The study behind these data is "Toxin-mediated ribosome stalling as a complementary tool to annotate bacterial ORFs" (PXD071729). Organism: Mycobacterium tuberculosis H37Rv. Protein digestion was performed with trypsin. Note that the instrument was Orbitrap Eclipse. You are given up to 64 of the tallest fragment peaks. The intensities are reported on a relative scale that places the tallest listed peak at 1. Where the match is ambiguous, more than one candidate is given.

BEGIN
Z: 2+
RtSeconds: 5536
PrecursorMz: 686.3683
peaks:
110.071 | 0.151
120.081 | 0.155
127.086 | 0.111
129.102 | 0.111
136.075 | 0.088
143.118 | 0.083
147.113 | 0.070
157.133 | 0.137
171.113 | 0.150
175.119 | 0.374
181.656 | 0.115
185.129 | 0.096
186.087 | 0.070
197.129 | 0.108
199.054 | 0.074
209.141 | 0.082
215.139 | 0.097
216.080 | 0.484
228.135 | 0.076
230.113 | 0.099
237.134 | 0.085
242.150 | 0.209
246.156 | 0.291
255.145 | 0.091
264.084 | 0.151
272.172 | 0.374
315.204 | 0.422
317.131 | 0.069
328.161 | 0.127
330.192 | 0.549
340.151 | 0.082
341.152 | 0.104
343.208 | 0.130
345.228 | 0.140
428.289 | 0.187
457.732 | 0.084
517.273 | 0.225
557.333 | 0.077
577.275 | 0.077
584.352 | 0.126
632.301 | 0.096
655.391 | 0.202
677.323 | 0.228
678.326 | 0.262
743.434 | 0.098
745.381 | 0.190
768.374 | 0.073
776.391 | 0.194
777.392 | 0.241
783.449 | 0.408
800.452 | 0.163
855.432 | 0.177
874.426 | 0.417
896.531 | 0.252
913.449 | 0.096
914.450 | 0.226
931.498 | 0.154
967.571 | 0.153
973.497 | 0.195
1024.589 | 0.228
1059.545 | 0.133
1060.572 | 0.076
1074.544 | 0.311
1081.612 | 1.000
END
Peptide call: IAGAGAMGSVELPAK
Confidence: near certain, 99%
Mods: none | Molecular formula: C59H102N16O19S | Mass error: -0.5 ppm | Matched intensity: 16% | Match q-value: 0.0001 | Protein: Probable multifunctional mycocerosic acid synthase membrane-associated Mas (mas, I6Y231) | Residues: 655-669 | Taxon: Mycobacterium tuberculosis | Order not shown by the fragments: I1-A2, G5-A6, S9-V10, P13-A14
Peak labels: 147.113 is y1, 315.204 is y3, 428.289 is y4, 557.333 is y5, 743.434 is y7, 800.452 is y8, 931.498 is y9, 1059.545 is y11, 185.129 is b2, 242.150 is b3, 129.102 is y1-H2O, 457.732 is y9-NH3++, 157.133 is a2
Likely interfering peptide: GLGATVELDGDVAR, charge 2, m/z 686.86; its peaks: 171.113 is b2, 175.119 is y1, 228.135 is b3, 246.156 is y2, 345.228 is y3, 517.273 is y5, 632.301 is y6, 745.381 is y7, 874.426 is y8, 973.497 is y9, 1074.544 is y10